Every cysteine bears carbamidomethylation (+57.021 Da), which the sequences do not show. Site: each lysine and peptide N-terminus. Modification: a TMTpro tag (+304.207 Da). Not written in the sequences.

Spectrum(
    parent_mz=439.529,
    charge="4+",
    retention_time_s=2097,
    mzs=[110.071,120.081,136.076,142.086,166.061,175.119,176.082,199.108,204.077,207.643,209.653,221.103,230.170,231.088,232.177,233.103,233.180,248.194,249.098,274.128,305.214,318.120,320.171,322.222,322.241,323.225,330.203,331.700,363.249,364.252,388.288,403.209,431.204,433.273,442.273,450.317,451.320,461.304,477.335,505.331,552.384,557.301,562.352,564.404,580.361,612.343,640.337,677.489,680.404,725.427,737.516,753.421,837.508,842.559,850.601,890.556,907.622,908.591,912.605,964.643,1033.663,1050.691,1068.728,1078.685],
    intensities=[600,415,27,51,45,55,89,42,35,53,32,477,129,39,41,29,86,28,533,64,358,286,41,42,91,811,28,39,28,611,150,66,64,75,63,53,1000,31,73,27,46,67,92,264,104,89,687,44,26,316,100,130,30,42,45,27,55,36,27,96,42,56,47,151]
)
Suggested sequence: KLGGNPEK (0.99)
PTMs: only the fixed ones; Chemical formula: C60[13C]21H138N14[15N]6O21; Share of listed intensity explained: 22%; Protein: Cytoplasmic aconitate hydratase (Aco1, Q63270); Measured neutral mass: 1754.087 Da; Stretches of unproven order: none
Peak identities:
451.320 y_1
305.214 whole tag
1078.685 b_5
580.361 y_2
737.516 b_1
964.643 b_4
562.352 y_2-H2O
1050.691 a_5
907.622 b_3
850.601 b_2
330.203 y_3-H2O^2

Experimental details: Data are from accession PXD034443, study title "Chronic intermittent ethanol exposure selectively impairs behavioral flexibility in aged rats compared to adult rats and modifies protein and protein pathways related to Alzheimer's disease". Species sampled: Rattus norvegicus. Conditions of this sample: material: hippocampus; time: aged (70 weeks old at start); tmt mix: ethanol gavage and water gavage rats; fraction: 14. The proteins had been digested by trypsin. Instrument used: Q Exactive HF.